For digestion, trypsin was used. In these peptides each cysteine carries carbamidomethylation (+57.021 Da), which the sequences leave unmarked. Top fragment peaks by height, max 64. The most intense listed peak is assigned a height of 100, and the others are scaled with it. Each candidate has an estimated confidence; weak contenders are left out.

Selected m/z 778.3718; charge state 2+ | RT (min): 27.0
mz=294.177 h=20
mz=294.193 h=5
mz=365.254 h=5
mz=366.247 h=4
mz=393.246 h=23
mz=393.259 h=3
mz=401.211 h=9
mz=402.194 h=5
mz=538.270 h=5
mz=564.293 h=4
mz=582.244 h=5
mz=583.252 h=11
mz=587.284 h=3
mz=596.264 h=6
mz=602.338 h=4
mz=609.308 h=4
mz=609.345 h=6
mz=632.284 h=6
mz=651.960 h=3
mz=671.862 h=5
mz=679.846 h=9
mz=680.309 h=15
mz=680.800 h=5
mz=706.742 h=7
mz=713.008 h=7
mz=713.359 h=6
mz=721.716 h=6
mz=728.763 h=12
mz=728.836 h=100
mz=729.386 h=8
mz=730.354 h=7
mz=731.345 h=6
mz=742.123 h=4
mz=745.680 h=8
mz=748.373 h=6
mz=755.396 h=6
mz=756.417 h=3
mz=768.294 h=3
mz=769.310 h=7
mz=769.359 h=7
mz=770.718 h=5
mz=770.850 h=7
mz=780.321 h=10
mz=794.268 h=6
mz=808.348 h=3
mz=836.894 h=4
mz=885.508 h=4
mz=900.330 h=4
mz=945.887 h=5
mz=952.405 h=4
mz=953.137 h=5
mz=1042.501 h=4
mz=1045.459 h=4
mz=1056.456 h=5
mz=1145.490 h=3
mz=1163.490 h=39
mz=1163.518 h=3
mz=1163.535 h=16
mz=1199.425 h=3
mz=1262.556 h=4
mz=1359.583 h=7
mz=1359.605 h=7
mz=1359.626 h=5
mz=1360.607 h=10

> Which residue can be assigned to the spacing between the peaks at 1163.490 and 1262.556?
The observed gap, 99.066, agrees with the residue mass of valine (V), 99.068.

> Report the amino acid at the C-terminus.
Arginine, R.

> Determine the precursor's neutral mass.
1554.729 Da, found by subtracting 1.00728 from the m/z and multiplying the difference by 2.

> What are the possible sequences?
1. VPPVPDY(+79.97)VAHPER [secure]

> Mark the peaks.
mz,ion
294.177,b3
365.254,a4
393.246,b4
401.211,y3
538.270,y4
582.244,y9^2+
609.308,y5
680.309,y11^2+
728.836,y12^2+
729.386,p-H3PO4^2+
769.359,p-H2O^2+
1145.490,y9-H2O
1163.490,y9
1262.556,y10
1359.605,y11
1360.607,y11 M+1